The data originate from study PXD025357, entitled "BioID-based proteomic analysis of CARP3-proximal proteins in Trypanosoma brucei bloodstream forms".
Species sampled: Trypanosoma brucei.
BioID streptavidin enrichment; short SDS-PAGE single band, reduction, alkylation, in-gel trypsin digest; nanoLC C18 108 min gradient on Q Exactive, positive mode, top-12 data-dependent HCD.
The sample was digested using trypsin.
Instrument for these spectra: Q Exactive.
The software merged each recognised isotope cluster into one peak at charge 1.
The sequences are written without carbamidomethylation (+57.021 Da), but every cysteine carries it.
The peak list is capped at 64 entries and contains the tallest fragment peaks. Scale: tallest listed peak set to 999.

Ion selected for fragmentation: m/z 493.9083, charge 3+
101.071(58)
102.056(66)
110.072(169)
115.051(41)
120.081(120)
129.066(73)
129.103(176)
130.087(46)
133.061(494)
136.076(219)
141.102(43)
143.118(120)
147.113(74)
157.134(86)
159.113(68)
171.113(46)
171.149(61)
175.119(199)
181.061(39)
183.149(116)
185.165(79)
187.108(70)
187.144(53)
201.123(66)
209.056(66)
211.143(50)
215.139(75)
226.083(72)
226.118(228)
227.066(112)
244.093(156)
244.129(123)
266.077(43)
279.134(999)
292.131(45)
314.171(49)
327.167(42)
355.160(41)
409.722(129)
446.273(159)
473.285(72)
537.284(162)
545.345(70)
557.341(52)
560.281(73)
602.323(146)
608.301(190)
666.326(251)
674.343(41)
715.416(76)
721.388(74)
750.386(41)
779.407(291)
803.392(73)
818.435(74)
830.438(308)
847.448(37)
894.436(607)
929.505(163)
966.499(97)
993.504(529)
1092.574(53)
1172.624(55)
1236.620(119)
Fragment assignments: 894.436 = y7, 993.504 = y8, 830.438 = y7-64, 779.407 = y6, 666.326 = y5, 226.118 = internal GSV-18, 175.119 = y1, 929.505 = y8-64, 537.284 = y4, 244.093 = b2, 602.323 = y5-64, 244.129 = internal GSV, 1236.620 = y11, 227.066 = b2-17, 473.285 = y4-64, 226.083 = b2-18, 102.056 = immonium E, 101.071 = immonium Q, 1172.624 = y11-64, 1092.574 = y9, 314.171 = internal VVD
Putative peptide: DQGSVVDIESM[+15.9949]KR
P(correct): 0.99
Could also be: none close
Modified residues: oxidation on M11 | Precursor mass error: -0.3 ppm | Explained intensity: 44% | Bonds covered: 8 of 12 | Precursor neutral mass: 1478.703 Da